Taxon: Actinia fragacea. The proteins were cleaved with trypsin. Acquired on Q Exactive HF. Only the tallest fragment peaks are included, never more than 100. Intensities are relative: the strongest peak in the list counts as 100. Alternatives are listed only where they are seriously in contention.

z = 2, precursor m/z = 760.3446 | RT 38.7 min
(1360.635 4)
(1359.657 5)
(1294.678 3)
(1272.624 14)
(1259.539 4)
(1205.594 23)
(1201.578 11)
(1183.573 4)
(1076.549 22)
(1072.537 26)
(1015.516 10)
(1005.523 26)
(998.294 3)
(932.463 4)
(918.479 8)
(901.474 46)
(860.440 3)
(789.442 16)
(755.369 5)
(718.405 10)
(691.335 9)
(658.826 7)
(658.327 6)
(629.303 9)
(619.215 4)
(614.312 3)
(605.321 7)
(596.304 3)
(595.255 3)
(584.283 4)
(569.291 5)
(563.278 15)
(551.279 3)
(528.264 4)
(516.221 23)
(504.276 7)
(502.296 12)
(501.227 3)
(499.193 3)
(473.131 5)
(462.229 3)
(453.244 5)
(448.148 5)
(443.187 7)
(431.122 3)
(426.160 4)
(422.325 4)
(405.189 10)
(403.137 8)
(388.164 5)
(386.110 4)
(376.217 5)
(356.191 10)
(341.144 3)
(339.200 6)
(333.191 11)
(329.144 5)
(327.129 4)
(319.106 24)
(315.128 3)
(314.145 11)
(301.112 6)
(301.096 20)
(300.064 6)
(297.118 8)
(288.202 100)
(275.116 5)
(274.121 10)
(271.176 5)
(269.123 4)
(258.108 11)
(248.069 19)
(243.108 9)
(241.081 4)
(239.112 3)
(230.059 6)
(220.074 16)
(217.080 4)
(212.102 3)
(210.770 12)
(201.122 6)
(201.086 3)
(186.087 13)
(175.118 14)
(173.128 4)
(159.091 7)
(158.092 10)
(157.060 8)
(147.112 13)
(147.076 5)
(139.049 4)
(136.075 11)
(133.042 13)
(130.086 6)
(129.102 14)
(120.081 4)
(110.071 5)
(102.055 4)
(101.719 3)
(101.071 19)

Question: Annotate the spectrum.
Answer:
mz,ion
147.11,y1
333.19,y2
462.23,y3
563.28,y4
691.34,y5
901.47,y7
1015.52,y8
1072.54,y9
1201.58,y10
1272.62,y11
1359.66,y12
248.07,b2
319.11,b3
448.15,b4
619.22,b6
129.10,y1-H2O
130.09,y1-NH3
528.26,y9-NH3^2
1183.57,y10-H2O
230.06,b2-H2O
301.10,b3-H2O
133.04,a1
220.07,a2
258.11,internal-AEG
269.12,internal-GNP
301.11,internal-EGN
339.20,internal-PLQ
453.24,internal-NPLQ
569.29,internal-PLQTE
755.37,internal-PLQTEW
101.07,imm Q
102.06,imm E
159.09,imm W

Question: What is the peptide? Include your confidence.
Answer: C[+57.0215]SAEGNPLQTEWK [0.99]

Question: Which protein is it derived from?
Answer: Uncharacterized protein LOC116305851 isoform X1 (LOC116305851, A0A6P8IWC8, Actinia tenebrosa), residues 249 to 261.

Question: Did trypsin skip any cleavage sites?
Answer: Missed sites: 0.

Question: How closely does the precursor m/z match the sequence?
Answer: That is an error of -1.7 ppm, since the calculated m/z is 760.3459.

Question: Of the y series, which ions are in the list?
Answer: y1, y2, y3, y4, y5, y7, y8, y9, y10, y11 and y12.